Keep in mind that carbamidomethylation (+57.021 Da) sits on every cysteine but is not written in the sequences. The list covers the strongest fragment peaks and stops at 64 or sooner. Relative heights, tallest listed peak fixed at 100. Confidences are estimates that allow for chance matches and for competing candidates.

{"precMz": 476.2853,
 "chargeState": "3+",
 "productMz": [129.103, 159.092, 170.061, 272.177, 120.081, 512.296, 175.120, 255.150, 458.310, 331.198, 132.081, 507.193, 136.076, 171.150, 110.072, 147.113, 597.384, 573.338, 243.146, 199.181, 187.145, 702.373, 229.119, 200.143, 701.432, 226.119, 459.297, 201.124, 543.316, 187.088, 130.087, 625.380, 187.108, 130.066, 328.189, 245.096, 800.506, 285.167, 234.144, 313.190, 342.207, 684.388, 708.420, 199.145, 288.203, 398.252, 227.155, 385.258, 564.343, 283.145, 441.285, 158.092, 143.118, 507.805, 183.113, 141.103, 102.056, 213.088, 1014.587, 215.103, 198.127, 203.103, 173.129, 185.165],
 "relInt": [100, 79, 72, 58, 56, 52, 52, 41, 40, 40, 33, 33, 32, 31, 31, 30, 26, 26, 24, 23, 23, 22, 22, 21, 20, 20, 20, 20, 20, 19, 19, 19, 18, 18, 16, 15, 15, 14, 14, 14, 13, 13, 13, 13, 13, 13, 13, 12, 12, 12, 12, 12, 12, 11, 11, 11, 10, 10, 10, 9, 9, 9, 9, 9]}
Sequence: WILDVVNKKPSK
Assignment confidence: 99%
Runners-up: none
Formula: C67H111N17O17
Backbone bonds with an ion: 8 of 11
Protein match: Small ribosomal subunit protein uS7m (rsm7, Q7S6M9)
Residues: 243-254
Protein's organism: Neurospora crassa
Residues whose order the peaks leave open: W1-I2, D4-V5, N7-K8
Peak labels: 129.103 = y1-H2O | 159.092 = immonium W | 272.177 = a2 | 331.198 = y3 | 147.113 = y1 | 701.432 = y6 | 459.297 = y4 | 130.087 = y1-NH3 | 328.189 = int LDV | 800.506 = y7 | 234.144 = y2 | 313.190 = y3-H2O | 342.207 = y6-H2O++ | 708.420 = b6-H2O | 385.258 = a3 | 564.343 = y10++ | 441.285 = y4-H2O | 507.805 = y9++ | 1014.587 = y9

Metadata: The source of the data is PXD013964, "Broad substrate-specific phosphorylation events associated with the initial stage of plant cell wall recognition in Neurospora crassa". This sample is of Neurospora crassa origin. The enzyme used for digestion was trypsin. The data come from Q Exactive.